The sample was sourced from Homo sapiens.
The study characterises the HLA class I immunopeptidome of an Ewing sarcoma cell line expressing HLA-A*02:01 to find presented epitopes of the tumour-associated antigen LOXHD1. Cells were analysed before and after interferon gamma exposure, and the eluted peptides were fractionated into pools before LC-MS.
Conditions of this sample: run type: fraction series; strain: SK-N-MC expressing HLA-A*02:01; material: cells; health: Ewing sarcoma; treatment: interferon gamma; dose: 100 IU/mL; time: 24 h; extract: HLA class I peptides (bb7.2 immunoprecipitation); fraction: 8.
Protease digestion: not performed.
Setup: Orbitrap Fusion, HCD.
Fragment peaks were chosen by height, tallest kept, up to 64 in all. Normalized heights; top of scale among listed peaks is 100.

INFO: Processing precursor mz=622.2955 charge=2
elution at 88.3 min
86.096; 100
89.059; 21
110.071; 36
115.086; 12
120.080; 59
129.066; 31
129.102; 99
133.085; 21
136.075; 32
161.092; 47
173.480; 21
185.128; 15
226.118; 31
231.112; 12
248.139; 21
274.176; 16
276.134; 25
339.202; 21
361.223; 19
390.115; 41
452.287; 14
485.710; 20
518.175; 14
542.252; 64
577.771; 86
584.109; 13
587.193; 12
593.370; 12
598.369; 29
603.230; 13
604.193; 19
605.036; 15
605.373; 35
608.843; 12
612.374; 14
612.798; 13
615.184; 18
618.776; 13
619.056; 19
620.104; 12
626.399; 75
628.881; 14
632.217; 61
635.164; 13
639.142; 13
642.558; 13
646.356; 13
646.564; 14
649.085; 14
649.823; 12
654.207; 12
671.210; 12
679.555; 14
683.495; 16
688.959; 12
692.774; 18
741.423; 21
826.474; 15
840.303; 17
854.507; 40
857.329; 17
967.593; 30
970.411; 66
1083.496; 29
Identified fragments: 86.096 imm L/I, 161.092 y2, 274.176 y3, 339.202 int(PQI), 390.115 b3, 452.287 int(PQIL), 518.175 b4, 612.374 y6, 615.184 b5-NH3, 632.217 b5, 840.303 b7-NH3, 857.329 b7, 970.411 b8, 1083.496 b9
Proposed sequence: (pyro)-QMM(ox)QNPQILAA
How sure: likely
Not ruled out: (pyro)-QM(ox)MQNPQILAA - unlikely
Source protein: Nucleosome assembly protein 1-like 1 (NAP1L1, P55209); Protein positions: 41-51